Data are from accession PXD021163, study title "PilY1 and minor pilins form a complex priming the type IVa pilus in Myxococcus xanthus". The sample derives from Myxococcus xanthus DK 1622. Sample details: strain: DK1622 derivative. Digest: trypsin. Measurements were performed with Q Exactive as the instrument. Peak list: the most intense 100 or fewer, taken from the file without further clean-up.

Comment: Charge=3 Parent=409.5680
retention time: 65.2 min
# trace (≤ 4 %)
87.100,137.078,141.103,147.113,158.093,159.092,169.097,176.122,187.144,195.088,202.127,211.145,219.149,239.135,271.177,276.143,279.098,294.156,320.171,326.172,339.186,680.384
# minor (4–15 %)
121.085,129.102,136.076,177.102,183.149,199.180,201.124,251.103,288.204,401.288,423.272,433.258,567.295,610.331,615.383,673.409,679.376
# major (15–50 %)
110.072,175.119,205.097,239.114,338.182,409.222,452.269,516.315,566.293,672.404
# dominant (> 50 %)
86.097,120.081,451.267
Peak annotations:
ion	m/z
imm(L/I)	86.097
imm(L/I) M+1	87.100
imm(H)	110.072
imm(Y)	136.076
imm(Y) M+1	137.078
y1-17	158.093
y1	175.119
y1 M+1	176.122
internal LP-28	183.149
internal TV	201.124
internal TV M+1	202.127
internal LP	211.145
b2	239.114
internal DY-28	251.103
y2-17	271.177
internal DY	279.098
y2	288.204
b3-18	320.171
internal PLD	326.172
b3	338.182
b3 M+1	339.186
a4	423.272
b4-18	433.258
b4	451.267
b4 M+1	452.269
y4	566.293
y4 M+1	567.295
y5	679.376
y5 M+1	680.384
Peptide call: HTVLPLDYLR, high
Mods: none
Elemental formula: C57H91N15O15
Error: +0.2 ppm
Matched intensity: 60%
Bond coverage: 7 of 9
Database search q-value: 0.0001
Organism: Myxococcus xanthus
Further peaks fit a co-eluting peptide: FGVDIIR [z=2] - b2 205.097, y3 401.288, y4 516.315, y5 615.383, y6 672.404